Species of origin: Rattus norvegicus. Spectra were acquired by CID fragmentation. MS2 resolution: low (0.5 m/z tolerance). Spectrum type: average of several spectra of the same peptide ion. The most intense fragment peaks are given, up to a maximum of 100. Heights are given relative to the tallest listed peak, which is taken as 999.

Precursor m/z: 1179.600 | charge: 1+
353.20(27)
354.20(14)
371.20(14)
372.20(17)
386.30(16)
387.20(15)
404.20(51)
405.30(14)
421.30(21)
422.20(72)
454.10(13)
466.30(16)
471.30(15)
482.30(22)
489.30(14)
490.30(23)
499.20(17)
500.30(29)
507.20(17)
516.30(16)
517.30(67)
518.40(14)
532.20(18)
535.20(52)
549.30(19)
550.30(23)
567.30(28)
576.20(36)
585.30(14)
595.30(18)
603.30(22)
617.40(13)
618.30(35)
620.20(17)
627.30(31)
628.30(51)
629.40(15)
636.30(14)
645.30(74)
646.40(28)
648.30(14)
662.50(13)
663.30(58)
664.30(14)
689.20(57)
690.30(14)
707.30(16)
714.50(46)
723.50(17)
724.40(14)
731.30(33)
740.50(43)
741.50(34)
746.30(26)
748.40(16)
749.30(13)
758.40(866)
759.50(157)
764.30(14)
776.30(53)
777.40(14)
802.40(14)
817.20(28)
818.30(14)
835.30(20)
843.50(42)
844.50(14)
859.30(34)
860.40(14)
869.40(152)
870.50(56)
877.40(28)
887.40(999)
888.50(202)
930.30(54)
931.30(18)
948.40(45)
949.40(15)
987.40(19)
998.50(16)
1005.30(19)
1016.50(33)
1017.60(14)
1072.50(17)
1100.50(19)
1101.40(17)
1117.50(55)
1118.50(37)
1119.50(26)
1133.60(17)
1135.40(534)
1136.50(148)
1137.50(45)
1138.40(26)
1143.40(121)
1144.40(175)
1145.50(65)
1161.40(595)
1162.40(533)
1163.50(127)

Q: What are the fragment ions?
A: y_7 (758.40); y_8 (887.40); y_8-H2O (869.40); y_7 M+1 (759.50); y_8-H2O M+1 (870.50); y_8 M+1 (888.50)

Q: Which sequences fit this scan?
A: YEELQITAGR
Confidence in the match: 99%
Other candidates: nothing close

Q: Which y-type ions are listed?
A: y7 and y8.

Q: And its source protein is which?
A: Keratin, type II cytoskeletal 6A (Krt6a, Q4FZU2), residues 349 to 358.